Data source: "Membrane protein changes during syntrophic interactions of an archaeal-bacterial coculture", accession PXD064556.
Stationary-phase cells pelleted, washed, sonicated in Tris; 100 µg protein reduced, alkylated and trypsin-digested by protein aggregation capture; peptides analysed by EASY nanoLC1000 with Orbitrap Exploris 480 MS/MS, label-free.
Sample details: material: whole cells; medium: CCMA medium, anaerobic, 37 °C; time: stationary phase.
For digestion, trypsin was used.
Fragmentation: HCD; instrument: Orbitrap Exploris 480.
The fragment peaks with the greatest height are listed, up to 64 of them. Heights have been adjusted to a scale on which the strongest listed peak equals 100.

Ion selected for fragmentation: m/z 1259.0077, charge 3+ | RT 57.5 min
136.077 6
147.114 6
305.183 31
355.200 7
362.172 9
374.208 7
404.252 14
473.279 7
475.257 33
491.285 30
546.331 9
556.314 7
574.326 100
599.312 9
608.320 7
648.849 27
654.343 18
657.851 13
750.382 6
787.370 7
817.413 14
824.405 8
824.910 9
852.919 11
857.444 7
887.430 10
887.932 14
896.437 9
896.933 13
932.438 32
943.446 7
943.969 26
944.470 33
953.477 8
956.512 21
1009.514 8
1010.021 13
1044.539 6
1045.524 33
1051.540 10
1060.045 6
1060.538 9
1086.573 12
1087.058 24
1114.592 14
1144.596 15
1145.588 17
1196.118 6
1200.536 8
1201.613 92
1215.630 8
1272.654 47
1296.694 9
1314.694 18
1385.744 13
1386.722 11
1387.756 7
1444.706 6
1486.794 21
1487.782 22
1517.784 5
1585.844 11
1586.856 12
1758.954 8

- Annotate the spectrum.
    136.077 imm. Y
  147.114 y1
  305.183 y3
  362.172 b3
  374.208 PYL internal
  404.252 y4
  473.279 y5-H2O
  475.257 b4
  491.285 y5
  546.331 a5
  556.314 b5-H2O
  574.326 b5
  654.343 y6
  817.413 y7
  857.444 b8
  932.438 y8
  956.512 b9
  1045.524 y9
  1114.592 b11
  1144.596 y10
  1201.613 y11
  1215.630 b12
  1272.654 y12
  1296.694 b13-H2O
  1314.694 b13
  1385.744 y13
  1486.794 y14
  1585.844 y15
  1586.856 y15 isotope

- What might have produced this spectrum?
  TPYLVPADVSATVSDMGSLLTAVTLAGVLDYYSVGTK, probability 0.90

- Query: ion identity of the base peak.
  The peak at m/z 574.326 is the ion b5, which here means the first 5 residues (TPYLV), charge 1+.

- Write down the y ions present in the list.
  y1, y3, y4, y5, y6, y7, y8, y9, y10, y11, y12, y13, y14 and y15.